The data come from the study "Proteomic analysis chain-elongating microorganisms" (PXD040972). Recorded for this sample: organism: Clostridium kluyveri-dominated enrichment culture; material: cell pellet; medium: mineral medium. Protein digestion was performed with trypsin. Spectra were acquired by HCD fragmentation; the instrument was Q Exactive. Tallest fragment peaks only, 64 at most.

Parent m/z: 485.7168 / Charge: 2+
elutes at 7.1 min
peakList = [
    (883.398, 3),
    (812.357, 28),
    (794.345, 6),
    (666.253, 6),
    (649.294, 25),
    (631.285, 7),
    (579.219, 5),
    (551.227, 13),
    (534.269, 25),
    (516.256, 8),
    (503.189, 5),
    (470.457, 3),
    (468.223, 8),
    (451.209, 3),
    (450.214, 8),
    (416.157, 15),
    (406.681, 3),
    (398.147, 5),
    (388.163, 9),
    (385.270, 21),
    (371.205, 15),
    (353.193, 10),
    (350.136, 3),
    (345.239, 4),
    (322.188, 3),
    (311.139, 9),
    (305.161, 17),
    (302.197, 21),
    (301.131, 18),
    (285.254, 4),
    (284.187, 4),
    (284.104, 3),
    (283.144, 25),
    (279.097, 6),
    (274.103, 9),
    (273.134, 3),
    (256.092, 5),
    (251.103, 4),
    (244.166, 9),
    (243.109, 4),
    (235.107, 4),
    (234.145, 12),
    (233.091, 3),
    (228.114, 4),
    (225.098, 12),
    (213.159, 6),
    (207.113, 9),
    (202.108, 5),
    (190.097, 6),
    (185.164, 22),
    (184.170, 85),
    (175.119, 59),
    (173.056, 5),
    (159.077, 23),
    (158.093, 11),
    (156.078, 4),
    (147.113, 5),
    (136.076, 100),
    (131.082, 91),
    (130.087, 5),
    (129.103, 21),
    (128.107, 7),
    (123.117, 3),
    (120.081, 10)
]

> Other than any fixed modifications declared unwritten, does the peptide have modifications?
No modifications to list.

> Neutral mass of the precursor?
969.419 Da. Working: subtract the proton mass 1.00728 from the m/z, then multiply by 2.

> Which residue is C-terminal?
Residue: lysine (K).

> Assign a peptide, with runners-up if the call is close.
SAYDYHSK, 99%

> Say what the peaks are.
* 129.103 = y1-H2O
* 130.087 = y1-NH3
* 131.082 = a2
* 136.076 = Y immonium
* 147.113 = y1
* 159.077 = b2
* 207.113 = internal AY-CO
* 225.098 = internal HS
* 234.145 = y2
* 235.107 = internal AY
* 251.103 = internal YD-CO
* 273.134 = internal YH-CO
* 279.097 = internal YD
* 301.131 = internal YH
* 350.136 = internal AYD
* 353.193 = y3-H2O
* 371.205 = y3
* 388.163 = internal YHS
* 406.681 = y6(2+)
* 416.157 = internal DYH
* 503.189 = internal DYHS
* 516.256 = y4-H2O
* 534.269 = y4
* 579.219 = internal YDYH
* 631.285 = y5-H2O
* 649.294 = y5
* 794.345 = y6-H2O
* 812.357 = y6
* 883.398 = y7